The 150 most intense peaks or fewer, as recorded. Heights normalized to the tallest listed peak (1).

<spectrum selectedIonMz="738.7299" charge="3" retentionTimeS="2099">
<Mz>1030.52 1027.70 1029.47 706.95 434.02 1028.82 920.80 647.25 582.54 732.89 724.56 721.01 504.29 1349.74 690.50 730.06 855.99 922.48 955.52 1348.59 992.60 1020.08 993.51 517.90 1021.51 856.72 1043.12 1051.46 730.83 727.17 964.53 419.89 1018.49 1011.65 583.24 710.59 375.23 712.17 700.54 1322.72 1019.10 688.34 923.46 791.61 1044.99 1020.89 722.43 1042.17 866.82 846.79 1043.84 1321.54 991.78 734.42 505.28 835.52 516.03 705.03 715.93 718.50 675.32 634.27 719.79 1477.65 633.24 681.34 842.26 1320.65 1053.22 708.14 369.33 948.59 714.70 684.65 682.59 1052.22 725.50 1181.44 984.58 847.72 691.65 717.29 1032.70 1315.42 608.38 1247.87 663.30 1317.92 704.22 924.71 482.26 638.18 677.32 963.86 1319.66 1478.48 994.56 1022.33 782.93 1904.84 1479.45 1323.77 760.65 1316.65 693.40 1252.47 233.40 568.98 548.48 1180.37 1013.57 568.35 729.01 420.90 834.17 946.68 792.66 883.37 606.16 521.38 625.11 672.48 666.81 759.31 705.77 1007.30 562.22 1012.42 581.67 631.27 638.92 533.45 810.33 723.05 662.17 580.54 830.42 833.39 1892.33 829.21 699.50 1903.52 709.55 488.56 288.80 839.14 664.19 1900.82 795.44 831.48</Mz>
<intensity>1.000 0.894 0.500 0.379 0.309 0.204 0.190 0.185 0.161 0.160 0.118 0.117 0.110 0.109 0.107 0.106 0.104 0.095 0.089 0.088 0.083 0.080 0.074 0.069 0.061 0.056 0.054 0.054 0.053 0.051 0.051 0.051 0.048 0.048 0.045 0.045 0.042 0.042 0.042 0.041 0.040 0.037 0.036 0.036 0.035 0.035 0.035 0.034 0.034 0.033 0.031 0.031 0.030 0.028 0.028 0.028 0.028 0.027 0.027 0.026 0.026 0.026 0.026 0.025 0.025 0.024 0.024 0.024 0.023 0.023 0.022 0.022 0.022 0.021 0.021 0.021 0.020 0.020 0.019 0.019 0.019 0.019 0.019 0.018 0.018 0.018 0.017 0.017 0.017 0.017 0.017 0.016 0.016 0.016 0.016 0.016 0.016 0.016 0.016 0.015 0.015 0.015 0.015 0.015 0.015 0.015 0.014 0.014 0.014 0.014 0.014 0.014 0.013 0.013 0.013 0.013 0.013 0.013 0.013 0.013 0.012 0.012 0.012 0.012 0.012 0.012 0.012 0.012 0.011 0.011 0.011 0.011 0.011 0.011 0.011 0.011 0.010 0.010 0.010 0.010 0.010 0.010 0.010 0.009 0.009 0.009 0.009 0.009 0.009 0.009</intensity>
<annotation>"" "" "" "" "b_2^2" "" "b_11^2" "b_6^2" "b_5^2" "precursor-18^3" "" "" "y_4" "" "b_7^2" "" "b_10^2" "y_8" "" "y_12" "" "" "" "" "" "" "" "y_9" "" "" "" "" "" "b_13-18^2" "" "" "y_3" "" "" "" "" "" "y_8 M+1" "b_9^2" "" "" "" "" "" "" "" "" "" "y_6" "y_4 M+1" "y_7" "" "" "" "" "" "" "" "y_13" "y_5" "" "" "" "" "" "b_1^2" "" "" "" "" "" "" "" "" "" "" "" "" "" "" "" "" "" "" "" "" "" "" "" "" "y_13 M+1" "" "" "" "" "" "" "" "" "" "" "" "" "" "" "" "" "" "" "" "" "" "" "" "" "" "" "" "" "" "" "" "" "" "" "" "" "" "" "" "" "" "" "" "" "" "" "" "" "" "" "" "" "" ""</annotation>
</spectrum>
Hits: {"(tmtpro)-K(tmtpro)EPAEESTTEESLR": "almost certain"}
Formula: C81[13C]14H158N20[15N]4O35; Monoisotopic mass: 2213.1673 Da; Precursor mass error: +0.3 ppm; Intensity explained: 23%; Protein: Zinc finger FYVE domain-containing protein 9 (ZFYVE9, O95405); Protein positions: 321-334; Protein's organism: Homo sapiens; Neutral mass: 2213.168 Da; Order not fixed by the main ion series: P3-E5, S12-R14

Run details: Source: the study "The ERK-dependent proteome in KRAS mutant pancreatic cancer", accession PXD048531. The sample comes from Homo sapiens. The digest was prepared with trypsin. Fragmentation: CID; instrument: Orbitrap Fusion Lumos. MS2 resolution: low (0.5 m/z tolerance).